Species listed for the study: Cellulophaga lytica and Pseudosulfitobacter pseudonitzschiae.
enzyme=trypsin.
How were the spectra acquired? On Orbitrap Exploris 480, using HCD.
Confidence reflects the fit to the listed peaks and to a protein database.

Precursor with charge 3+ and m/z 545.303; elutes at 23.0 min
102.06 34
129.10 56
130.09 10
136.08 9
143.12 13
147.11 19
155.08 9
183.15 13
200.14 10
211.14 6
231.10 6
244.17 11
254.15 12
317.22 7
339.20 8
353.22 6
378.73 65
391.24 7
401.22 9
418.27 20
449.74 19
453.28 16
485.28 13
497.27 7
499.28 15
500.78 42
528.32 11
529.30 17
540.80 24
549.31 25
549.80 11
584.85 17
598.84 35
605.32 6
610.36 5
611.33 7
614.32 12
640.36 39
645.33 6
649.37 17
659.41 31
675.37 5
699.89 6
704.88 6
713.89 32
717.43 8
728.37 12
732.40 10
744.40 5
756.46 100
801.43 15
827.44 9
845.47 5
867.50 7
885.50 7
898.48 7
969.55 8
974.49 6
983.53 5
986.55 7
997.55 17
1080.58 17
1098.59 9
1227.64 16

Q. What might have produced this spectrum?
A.
  GINKADLTREEFLK 0.99

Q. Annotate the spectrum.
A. 129.10: y1-H2O+; 102.06: imm(E); 540.80: b10-H2O++; 147.11: y1+; 1080.58: b10-H2O+; 1227.64: b11+; 485.28: b9++; 143.12: a2+; 614.32: b11++; 549.80: b10++; 130.09: y1-NH3+; 732.40: y12++; 1098.59: b10+; 969.55: b9+; 611.33: y10++; 605.32: b11-H2O++; 744.40: b13++; 675.37: y11++

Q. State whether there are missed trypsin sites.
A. 2; cleavage was missed after K4 and R9.